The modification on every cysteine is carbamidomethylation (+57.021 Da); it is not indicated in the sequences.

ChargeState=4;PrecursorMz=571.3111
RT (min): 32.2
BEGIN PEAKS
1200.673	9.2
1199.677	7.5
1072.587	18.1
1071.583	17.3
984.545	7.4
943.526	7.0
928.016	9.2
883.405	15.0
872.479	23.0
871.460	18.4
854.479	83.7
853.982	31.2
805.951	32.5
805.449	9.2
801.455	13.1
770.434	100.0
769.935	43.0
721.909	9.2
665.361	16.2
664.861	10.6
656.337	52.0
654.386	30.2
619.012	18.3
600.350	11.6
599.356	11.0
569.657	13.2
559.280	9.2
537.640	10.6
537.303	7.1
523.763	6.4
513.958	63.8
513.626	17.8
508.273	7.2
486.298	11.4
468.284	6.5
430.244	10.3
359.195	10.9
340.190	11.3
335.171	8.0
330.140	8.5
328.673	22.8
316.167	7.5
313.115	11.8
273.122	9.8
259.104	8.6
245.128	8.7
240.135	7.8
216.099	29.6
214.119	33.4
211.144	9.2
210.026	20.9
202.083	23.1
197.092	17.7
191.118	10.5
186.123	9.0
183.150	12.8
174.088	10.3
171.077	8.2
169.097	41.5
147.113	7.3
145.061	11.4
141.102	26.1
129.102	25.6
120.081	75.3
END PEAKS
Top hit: VNSGAFPAPIEKSISKPEGTPR
P(correct): 0.99
Other candidates: none close
Chemical formula: C101H164N28O32
Theoretical neutral mass: 2281.2066 Da
Error: +3.8 ppm
Intensity explained: 44%
Bonds covered: 12 of 21
Measured neutral mass: 2281.215 Da
Ions assigned:
- 430.244: y4
- 559.280: y5
- 656.337: y6
- 328.673: y6^2
- 871.460: y8
- 984.545: y9
- 1071.583: y10
- 1199.677: y11
- 600.350: y11^2
- 664.861: y12^2
- 769.935: y14^2
- 513.626: y14^3
- 805.449: y15^2
- 537.303: y15^3
- 853.982: y16^2
- 569.657: y16^3
- 214.119: b2
- 197.092: b2-NH3
- 186.123: a2
- 216.099: int. SGA
- 259.104: int. NSG
- 316.167: int. AFP
- 330.140: int. NSGA
- 340.190: int. PIE
- 468.284: int. PIEK
- 120.081: Imm-F
- 537.640: y15^3+i
- 665.361: y12^2+i
- 1072.587: y10+i
- 1200.673: y11+i

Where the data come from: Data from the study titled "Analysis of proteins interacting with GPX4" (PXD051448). The sample was obtained from Homo sapiens. The study identifies proteins that interact with GPX4. A375 and 293T cells were infected with lentivirus encoding Flag-GPX4 or empty vector, and Flag-tagged complexes were enriched with anti-Flag magnetic beads and analysed by LC-MS/MS, with the empty vector as pull-down control in each cell line. Cells lysed in NP40 buffer with protease/phosphatase inhibitors; 250 µg lysate incubated with anti-Flag magnetic beads, washed, bound proteins resolved by SDS-PAGE; LC-MS/MS on LTQ Orbitrap. enzyme=trypsin. Fragmentation was carried out by HCD, with LTQ Orbitrap as the instrument.